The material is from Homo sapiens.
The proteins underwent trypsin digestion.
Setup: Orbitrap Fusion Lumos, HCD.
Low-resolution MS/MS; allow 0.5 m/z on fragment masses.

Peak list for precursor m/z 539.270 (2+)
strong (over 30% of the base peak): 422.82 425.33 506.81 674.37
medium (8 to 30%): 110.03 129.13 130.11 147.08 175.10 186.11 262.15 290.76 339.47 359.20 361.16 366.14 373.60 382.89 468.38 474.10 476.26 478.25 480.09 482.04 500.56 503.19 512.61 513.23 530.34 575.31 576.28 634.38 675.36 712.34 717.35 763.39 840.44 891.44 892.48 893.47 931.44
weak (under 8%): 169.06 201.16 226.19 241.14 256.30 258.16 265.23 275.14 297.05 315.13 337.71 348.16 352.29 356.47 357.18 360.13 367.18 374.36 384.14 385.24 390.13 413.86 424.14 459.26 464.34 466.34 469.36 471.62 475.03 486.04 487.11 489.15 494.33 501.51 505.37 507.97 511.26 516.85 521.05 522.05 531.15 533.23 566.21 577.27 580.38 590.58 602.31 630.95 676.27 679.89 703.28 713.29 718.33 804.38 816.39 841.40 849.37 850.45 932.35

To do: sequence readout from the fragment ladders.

The precursor m/z of 539.270 at charge 2+ translates to a neutral mass of 1076.525 Da.

The y-ion series, read from the C-terminus, with a start of 19.018 (water plus a proton):
y1 147.08: +128.06 = K/Q
y2 262.15: +115.07 = D
y3 361.16: +99.01 = V
y4 476.26: +115.10 = D
y5 575.31: +99.05 = V
y6 712.34: +137.03 = H
y7 849.37: +137.03 = H
MH+ minus the last y ion: 228.16 = a gap, perhaps D + L/I, or E + V, or M + P, or N + N

b series, N-terminal end first, starting from the mass of a proton (1.007):
b ion 366.14: +365.13 = a gap (residues unknown)
b ion 503.19: +137.05 = H
b ion 602.31: +99.12 = V
b ion 717.35: +115.04 = D
b ion 816.39: +99.04 = V
b ion 931.44: +115.05 = D
What is left from the last b ion to MH+ less water: 128.08 = K/Q

What the steps support is [228.16]HHVDVD(K/Q); they leave the rest open.

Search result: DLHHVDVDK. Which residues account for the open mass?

- DL: calculated 228.111, observed 228.16
Peptide mass: 1076.525 Da (calculated).

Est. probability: 0.99
Matched peaks:
- immonium H, 110.03
- y1-H2O, 129.13
- y1, 147.08
- a2, 201.16
- y2, 262.15
- b3-H2O, 348.16
- y3, 361.16
- b3, 366.14
- b3 M+1, 367.18
- y7(2+), 425.33
- y4, 476.26
- b4, 503.19
- prec-H2O(2+), 530.34
- y5, 575.31
- b5, 602.31
- y6, 712.34
- y6 M+1, 713.29
- b6, 717.35
- b7, 816.39
- y7, 849.37
- y7 M+1, 850.45
- b8, 931.44
- b8 M+1, 932.35